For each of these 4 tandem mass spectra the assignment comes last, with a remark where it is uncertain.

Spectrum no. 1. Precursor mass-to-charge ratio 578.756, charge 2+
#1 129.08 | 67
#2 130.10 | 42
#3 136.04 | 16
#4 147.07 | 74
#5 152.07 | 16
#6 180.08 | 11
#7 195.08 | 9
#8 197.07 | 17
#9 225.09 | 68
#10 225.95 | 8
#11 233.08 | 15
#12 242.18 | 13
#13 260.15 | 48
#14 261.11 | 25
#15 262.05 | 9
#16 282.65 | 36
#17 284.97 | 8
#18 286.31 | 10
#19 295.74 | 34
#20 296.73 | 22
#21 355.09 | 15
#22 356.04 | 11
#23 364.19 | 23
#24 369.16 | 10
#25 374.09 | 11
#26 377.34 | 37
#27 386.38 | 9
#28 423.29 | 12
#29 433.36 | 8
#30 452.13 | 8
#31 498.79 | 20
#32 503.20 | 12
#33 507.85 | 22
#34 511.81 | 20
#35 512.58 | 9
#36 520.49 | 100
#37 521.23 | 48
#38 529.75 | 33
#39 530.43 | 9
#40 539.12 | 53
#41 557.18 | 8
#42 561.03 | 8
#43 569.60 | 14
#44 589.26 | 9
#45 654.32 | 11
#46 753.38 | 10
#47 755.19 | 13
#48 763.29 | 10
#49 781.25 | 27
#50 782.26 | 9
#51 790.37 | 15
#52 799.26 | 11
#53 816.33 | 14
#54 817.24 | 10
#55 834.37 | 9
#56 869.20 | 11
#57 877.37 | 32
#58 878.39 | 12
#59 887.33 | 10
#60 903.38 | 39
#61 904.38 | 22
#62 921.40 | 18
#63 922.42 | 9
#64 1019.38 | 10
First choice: HSGSTS[Phospho]PYLK (70%); or HSGST[Phospho]SPYLK (15%); or HSGS[Phospho]TSPYLK (10%)
Protein's organism: Mus musculus; Observed mass: 1155.497 Da
What each peak is (best match):
#1 129.08 | 67 "y1-H2O"
#2 130.10 | 42 "?"
#3 136.04 | 16 "Imm-Y"
#4 147.07 | 74 "y1"
#5 152.07 | 16 "?"
#6 180.08 | 11 "?"
#7 195.08 | 9 "?"
#8 197.07 | 17 "a2"
#9 225.09 | 68 "b2"
#10 225.95 | 8 "?"
#11 233.08 | 15 "?"
#12 242.18 | 13 "y2-H2O"
#13 260.15 | 48 "y2"
#14 261.11 | 25 "?"
#15 262.05 | 9 "?"
#16 282.65 | 36 "?"
#17 284.97 | 8 "?"
#18 286.31 | 10 "?"
#19 295.74 | 34 "?"
#20 296.73 | 22 "?"
#21 355.09 | 15 "?"
#22 356.04 | 11 "?"
#23 364.19 | 23 "?"
#24 369.16 | 10 "b4"
#25 374.09 | 11 "?"
#26 377.34 | 37 "?"
#27 386.38 | 9 "?"
#28 423.29 | 12 "y3"
#29 433.36 | 8 "?"
#30 452.13 | 8 "b5-H2O"
#31 498.79 | 20 "?"
#32 503.20 | 12 "y4-NH3"
#33 507.85 | 22 "?"
#34 511.81 | 20 "?"
#35 512.58 | 9 "?"
#36 520.49 | 100 "y4"
#37 521.23 | 48 "?"
#38 529.75 | 33 "prec-H3PO4 2+"
#39 530.43 | 9 "?"
#40 539.12 | 53 "b6-H3PO4"
#41 557.18 | 8 "?"
#42 561.03 | 8 "?"
#43 569.60 | 14 "prec-H2O 2+"
#44 589.26 | 9 "y5-H3PO4"
#45 654.32 | 11 "?"
#46 753.38 | 10 "?"
#47 755.19 | 13 "?"
#48 763.29 | 10 "?"
#49 781.25 | 27 "?"
#50 782.26 | 9 "?"
#51 790.37 | 15 "?"
#52 799.26 | 11 "b8-H3PO4"
#53 816.33 | 14 "?"
#54 817.24 | 10 "?"
#55 834.37 | 9 "y8-H3PO4"
#56 869.20 | 11 "?"
#57 877.37 | 32 "?"
#58 878.39 | 12 "?"
#59 887.33 | 10 "?"
#60 903.38 | 39 "?"
#61 904.38 | 22 "?"
#62 921.40 | 18 "y9-H3PO4"
#63 922.42 | 9 "y9-H3PO4 iso1"
#64 1019.38 | 10 "y9"

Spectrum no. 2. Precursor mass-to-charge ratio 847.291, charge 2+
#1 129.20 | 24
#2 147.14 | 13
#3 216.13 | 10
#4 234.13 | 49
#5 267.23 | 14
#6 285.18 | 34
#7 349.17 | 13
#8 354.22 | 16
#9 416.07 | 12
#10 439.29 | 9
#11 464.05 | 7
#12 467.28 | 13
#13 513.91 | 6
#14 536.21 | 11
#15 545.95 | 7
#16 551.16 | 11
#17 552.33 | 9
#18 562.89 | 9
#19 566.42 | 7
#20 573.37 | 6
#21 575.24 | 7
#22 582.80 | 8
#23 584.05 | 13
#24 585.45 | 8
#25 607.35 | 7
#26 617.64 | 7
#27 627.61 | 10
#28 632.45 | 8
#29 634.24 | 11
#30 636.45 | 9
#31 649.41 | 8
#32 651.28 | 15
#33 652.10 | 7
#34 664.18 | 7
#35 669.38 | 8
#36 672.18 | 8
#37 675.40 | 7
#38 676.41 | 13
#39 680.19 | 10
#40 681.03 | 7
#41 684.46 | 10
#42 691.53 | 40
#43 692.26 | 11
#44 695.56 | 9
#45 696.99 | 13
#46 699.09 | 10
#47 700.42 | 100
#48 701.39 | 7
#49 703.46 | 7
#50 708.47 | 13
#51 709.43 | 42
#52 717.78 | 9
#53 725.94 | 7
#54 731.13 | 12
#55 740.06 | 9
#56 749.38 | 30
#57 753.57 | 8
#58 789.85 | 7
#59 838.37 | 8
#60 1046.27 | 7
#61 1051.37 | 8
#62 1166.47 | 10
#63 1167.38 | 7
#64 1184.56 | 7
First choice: RKS[Phospho]LS[Phospho]DS[Phospho]ESDDSK (95%)
Modifications: phosphorylation on S3, phosphorylation on S5 and phosphorylation on S7; Protein's organism: Mus musculus; Observed mass: 1692.567 Da
What each peak is:
#1 129.20 | 24 "a1"
#2 147.14 | 13 "y1"
#3 216.13 | 10 "y2-H2O"
#4 234.13 | 49 "y2"
#5 267.23 | 14 "b2-H2O"
#6 285.18 | 34 "b2"
#7 349.17 | 13 "y3"
#8 354.22 | 16 "b3-H3PO4"
#9 416.07 | 12 "?"
#10 439.29 | 9 "?"
#11 464.05 | 7 "y4"
#12 467.28 | 13 "b4-H3PO4"
#13 513.91 | 6 "?"
#14 536.21 | 11 "?"
#15 545.95 | 7 "?"
#16 551.16 | 11 "y5"
#17 552.33 | 9 "?"
#18 562.89 | 9 "?"
#19 566.42 | 7 "?"
#20 573.37 | 6 "?"
#21 575.24 | 7 "?"
#22 582.80 | 8 "?"
#23 584.05 | 13 "?"
#24 585.45 | 8 "?"
#25 607.35 | 7 "?"
#26 617.64 | 7 "?"
#27 627.61 | 10 "?"
#28 632.45 | 8 "?"
#29 634.24 | 11 "b5-H3PO4"
#30 636.45 | 9 "?"
#31 649.41 | 8 "?"
#32 651.28 | 15 "?"
#33 652.10 | 7 "?"
#34 664.18 | 7 "?"
#35 669.38 | 8 "?"
#36 672.18 | 8 "?"
#37 675.40 | 7 "?"
#38 676.41 | 13 "?"
#39 680.19 | 10 "y6"
#40 681.03 | 7 "?"
#41 684.46 | 10 "?"
#42 691.53 | 40 "?"
#43 692.26 | 11 "?"
#44 695.56 | 9 "?"
#45 696.99 | 13 "?"
#46 699.09 | 10 "?"
#47 700.42 | 100 "?"
#48 701.39 | 7 "?"
#49 703.46 | 7 "?"
#50 708.47 | 13 "?"
#51 709.43 | 42 "?"
#52 717.78 | 9 "?"
#53 725.94 | 7 "?"
#54 731.13 | 12 "?"
#55 740.06 | 9 "?"
#56 749.38 | 30 "y7-H3PO4 or b6-H3PO4"
#57 753.57 | 8 "?"
#58 789.85 | 7 "?"
#59 838.37 | 8 "prec-H2O 2+"
#60 1046.27 | 7 "?"
#61 1051.37 | 8 "?"
#62 1166.47 | 10 "?"
#63 1167.38 | 7 "?"
#64 1184.56 | 7 "?"

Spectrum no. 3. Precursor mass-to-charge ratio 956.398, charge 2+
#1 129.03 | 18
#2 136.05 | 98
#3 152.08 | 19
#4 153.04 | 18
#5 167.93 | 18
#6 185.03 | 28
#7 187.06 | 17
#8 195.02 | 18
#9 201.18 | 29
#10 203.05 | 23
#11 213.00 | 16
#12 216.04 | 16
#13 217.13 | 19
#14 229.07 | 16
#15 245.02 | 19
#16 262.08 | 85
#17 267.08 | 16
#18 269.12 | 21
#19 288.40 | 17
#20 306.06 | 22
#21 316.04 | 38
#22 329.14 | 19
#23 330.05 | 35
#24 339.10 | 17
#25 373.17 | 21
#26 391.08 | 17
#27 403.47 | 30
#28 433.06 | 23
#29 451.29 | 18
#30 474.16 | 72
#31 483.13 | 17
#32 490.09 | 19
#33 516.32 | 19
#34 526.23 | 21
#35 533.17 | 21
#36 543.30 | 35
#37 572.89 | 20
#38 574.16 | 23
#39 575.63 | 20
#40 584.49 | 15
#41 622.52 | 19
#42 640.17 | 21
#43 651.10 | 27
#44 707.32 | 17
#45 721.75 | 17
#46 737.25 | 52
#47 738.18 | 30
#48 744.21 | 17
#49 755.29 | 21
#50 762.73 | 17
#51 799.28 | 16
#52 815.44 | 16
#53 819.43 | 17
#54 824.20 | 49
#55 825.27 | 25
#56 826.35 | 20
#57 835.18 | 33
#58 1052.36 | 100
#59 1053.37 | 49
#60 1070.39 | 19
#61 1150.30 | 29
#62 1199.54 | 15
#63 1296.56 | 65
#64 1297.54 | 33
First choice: GSQGTSPFPMSPPS[Phospho]PDSR (95%); or GSQGTSPFPMS[Phospho]PPSPDSR (5%)
Modifications: phosphorylation on S14; Protein's organism: Mus musculus; Observed mass: 1910.781 Da
What each peak is (best match):
#1 129.03 | 18 "?"
#2 136.05 | 98 "?"
#3 152.08 | 19 "?"
#4 153.04 | 18 "?"
#5 167.93 | 18 "?"
#6 185.03 | 28 "?"
#7 187.06 | 17 "?"
#8 195.02 | 18 "?"
#9 201.18 | 29 "?"
#10 203.05 | 23 "?"
#11 213.00 | 16 "?"
#12 216.04 | 16 "?"
#13 217.13 | 19 "?"
#14 229.07 | 16 "?"
#15 245.02 | 19 "a3 or y2-NH3"
#16 262.08 | 85 "y2"
#17 267.08 | 16 "?"
#18 269.12 | 21 "?"
#19 288.40 | 17 "?"
#20 306.06 | 22 "?"
#21 316.04 | 38 "?"
#22 329.14 | 19 "?"
#23 330.05 | 35 "b4"
#24 339.10 | 17 "?"
#25 373.17 | 21 "?"
#26 391.08 | 17 "?"
#27 403.47 | 30 "?"
#28 433.06 | 23 "?"
#29 451.29 | 18 "?"
#30 474.16 | 72 "y4"
#31 483.13 | 17 "?"
#32 490.09 | 19 "a6"
#33 516.32 | 19 "?"
#34 526.23 | 21 "?"
#35 533.17 | 21 "?"
#36 543.30 | 35 "y5-H3PO4"
#37 572.89 | 20 "?"
#38 574.16 | 23 "?"
#39 575.63 | 20 "y10 2+"
#40 584.49 | 15 "?"
#41 622.52 | 19 "?"
#42 640.17 | 21 "y6-H3PO4 or y11-H2O 2+"
#43 651.10 | 27 "?"
#44 707.32 | 17 "?"
#45 721.75 | 17 "?"
#46 737.25 | 52 "y7-H3PO4"
#47 738.18 | 30 "?"
#48 744.21 | 17 "b8-H2O"
#49 755.29 | 21 "?"
#50 762.73 | 17 "?"
#51 799.28 | 16 "?"
#52 815.44 | 16 "?"
#53 819.43 | 17 "?"
#54 824.20 | 49 "y8-H3PO4"
#55 825.27 | 25 "y8-H3PO4 iso1"
#56 826.35 | 20 "?"
#57 835.18 | 33 "y7"
#58 1052.36 | 100 "y10-H3PO4"
#59 1053.37 | 49 "y9"
#60 1070.39 | 19 "?"
#61 1150.30 | 29 "y10"
#62 1199.54 | 15 "y11-H3PO4"
#63 1296.56 | 65 "y12-H3PO4"
#64 1297.54 | 33 "?"

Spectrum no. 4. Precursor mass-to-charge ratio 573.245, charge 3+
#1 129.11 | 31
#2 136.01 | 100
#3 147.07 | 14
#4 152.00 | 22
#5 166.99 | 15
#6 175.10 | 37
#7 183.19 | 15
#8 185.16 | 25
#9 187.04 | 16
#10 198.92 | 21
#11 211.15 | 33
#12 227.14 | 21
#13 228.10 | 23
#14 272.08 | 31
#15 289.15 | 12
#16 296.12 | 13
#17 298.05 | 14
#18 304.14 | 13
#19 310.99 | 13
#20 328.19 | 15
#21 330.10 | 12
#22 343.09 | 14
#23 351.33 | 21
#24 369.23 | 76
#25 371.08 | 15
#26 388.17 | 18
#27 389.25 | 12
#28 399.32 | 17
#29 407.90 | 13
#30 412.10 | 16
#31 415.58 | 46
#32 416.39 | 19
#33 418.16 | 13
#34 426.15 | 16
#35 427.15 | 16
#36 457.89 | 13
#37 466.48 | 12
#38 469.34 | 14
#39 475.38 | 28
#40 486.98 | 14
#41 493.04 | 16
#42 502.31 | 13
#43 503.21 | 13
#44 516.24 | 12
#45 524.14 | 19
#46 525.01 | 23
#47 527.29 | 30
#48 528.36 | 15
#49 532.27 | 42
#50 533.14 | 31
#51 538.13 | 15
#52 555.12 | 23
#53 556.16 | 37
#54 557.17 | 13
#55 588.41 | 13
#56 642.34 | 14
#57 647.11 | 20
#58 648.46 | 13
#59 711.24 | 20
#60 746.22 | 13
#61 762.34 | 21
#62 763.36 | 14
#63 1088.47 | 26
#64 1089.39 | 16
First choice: ARPTTDS[Phospho]FDDYPPR (95%)
Modifications: phosphorylation on S7; Protein's organism: Mus musculus; Observed mass: 1716.713 Da
What each peak is:
#1 129.11 | 31 "?"
#2 136.01 | 100 "Imm-Y"
#3 147.07 | 14 "?"
#4 152.00 | 22 "?"
#5 166.99 | 15 "?"
#6 175.10 | 37 "y1"
#7 183.19 | 15 "?"
#8 185.16 | 25 "y3 2+"
#9 187.04 | 16 "?"
#10 198.92 | 21 "?"
#11 211.15 | 33 "b2-NH3"
#12 227.14 | 21 "?"
#13 228.10 | 23 "b2"
#14 272.08 | 31 "y2"
#15 289.15 | 12 "?"
#16 296.12 | 13 "?"
#17 298.05 | 14 "?"
#18 304.14 | 13 "?"
#19 310.99 | 13 "?"
#20 328.19 | 15 "?"
#21 330.10 | 12 "?"
#22 343.09 | 14 "?"
#23 351.33 | 21 "?"
#24 369.23 | 76 "y3"
#25 371.08 | 15 "?"
#26 388.17 | 18 "?"
#27 389.25 | 12 "?"
#28 399.32 | 17 "?"
#29 407.90 | 13 "?"
#30 412.10 | 16 "?"
#31 415.58 | 46 "?"
#32 416.39 | 19 "?"
#33 418.16 | 13 "?"
#34 426.15 | 16 "b4"
#35 427.15 | 16 "?"
#36 457.89 | 13 "?"
#37 466.48 | 12 "?"
#38 469.34 | 14 "?"
#39 475.38 | 28 "?"
#40 486.98 | 14 "?"
#41 493.04 | 16 "?"
#42 502.31 | 13 "?"
#43 503.21 | 13 "?"
#44 516.24 | 12 "?"
#45 524.14 | 19 "?"
#46 525.01 | 23 "?"
#47 527.29 | 30 "b5"
#48 528.36 | 15 "?"
#49 532.27 | 42 "y4"
#50 533.14 | 31 "?"
#51 538.13 | 15 "?"
#52 555.12 | 23 "?"
#53 556.16 | 37 "?"
#54 557.17 | 13 "?"
#55 588.41 | 13 "?"
#56 642.34 | 14 "b6"
#57 647.11 | 20 "?"
#58 648.46 | 13 "y11-H3PO4 2+"
#59 711.24 | 20 "?"
#60 746.22 | 13 "?"
#61 762.34 | 21 "y6"
#62 763.36 | 14 "?"
#63 1088.47 | 26 "b10-H3PO4"
#64 1089.39 | 16 "b10-H3PO4 iso1"

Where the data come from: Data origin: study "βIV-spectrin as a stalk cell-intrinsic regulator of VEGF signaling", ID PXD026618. The analysed material came from Mus musculus. Experimental condition: material: endothelial cells; extract: phosphopeptide enrichment, TiO2. Acquisition was done on Orbitrap Fusion Lumos. Low-resolution MS/MS; allow 0.5 m/z on fragment masses.